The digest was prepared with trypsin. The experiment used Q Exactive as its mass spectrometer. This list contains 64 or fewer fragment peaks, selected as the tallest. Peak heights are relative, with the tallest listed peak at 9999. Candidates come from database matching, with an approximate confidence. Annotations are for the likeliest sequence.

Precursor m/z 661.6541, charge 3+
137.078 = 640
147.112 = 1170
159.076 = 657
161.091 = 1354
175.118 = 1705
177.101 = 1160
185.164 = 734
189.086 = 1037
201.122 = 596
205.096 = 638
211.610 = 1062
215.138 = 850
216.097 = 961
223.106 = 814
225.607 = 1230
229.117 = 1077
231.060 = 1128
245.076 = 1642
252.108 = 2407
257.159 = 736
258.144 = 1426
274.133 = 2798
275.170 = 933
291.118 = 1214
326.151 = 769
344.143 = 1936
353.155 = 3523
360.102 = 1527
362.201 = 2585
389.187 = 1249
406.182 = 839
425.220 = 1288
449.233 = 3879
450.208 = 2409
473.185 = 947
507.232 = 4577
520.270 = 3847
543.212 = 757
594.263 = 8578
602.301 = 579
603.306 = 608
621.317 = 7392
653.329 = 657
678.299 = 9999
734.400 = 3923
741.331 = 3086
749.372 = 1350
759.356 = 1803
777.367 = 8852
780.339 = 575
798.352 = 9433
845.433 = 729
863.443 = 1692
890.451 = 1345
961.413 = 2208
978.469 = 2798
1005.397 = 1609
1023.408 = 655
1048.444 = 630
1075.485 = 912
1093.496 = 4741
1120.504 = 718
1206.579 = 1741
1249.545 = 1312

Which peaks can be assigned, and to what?
147.112 [y1]; 275.170 [y2]; 362.201 [y3]; 449.233 [y4]; 520.270 [y5]; 621.317 [y6]; 734.400 [y7]; 863.443 [y8]; 978.469 [y9]; 1093.496 [y10]; 1206.579 [y11]; 653.329 [y12 2+]; 252.108 [b2]; 353.155 [b3]; 450.208 [b4]; 225.607 [b4 2+]; 274.133 [b5 2+]; 678.299 [b6]; 777.367 [b7]; 389.187 [b7 2+]; 890.451 [b8]; 1120.504 [b10]; 1249.545 [b11]; 257.159 [y2-H2O]; 258.144 [y2-NH3]; 603.306 [y6-H2O]; 845.433 [y8-H2O]; 1075.485 [y10-H2O]; 759.356 [b7-H2O]; 749.372 [a7]; 159.076 [int AS]; 201.122 [int LD-CO]; 215.138 [int LT]; 216.097 [int NT]; 229.117 [int LD]; 231.060 [int DD]; 245.076 [int DE]; 326.151 [int PPM]; 344.143 [int LDD]; 360.102 [int DDE]; 425.220 [int PPMV]; 473.185 [int LDDE]

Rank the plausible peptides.
HNTPPMVLDDELTASSQK
Probability: 0.99